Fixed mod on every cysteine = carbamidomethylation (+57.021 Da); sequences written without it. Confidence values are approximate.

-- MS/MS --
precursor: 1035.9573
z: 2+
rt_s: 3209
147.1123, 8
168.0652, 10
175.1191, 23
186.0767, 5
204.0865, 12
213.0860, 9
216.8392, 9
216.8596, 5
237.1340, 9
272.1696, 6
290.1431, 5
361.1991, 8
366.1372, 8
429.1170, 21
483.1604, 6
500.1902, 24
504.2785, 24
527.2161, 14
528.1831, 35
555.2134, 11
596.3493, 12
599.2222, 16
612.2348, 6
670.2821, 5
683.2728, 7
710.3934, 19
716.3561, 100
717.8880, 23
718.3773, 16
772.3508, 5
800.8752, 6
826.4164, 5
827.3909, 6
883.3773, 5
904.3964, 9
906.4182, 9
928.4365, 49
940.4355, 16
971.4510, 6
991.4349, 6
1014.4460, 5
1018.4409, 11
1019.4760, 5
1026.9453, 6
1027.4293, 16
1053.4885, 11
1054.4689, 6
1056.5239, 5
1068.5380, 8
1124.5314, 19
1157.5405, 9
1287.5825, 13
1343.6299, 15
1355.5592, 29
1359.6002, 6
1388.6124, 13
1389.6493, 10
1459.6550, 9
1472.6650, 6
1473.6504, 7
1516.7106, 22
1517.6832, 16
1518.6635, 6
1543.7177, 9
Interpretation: TSDNHGATYAFSGTHYWR - 99%
Mods: none
Formula: C92H123N27O29
Error: +1.0 ppm
Bonds covered: 10 of 17
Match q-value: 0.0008
Protein: Hemopexin (HPX, P02790)
Organism: Homo sapiens
Order taken from the database: T1-N4, S12-Y16
Labelled peaks: 175.1191 y1, 1516.7106 y13, 1124.5314 y9, 1027.4293 p-NH3++, 527.2161 a5, 1388.6124 y11, 1287.5825 y10, 1018.4409 b10, 555.2134 b5, 1053.4885 y8, 906.4182 y7, 1459.6550 y12, 361.1991 y2, 683.2728 b7, 612.2348 b6, 1026.9453 p-H2O++, 827.3909 y14++

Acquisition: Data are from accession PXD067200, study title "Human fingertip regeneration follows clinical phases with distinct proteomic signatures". Sample species: Homo sapiens. Conditions of this sample: material: wound fluid; clinical group: fingertip amputation wound; treatment: silicone finger cap. Proteolytic enzyme: trypsin. Measurements were performed with Q Exactive HF as the instrument.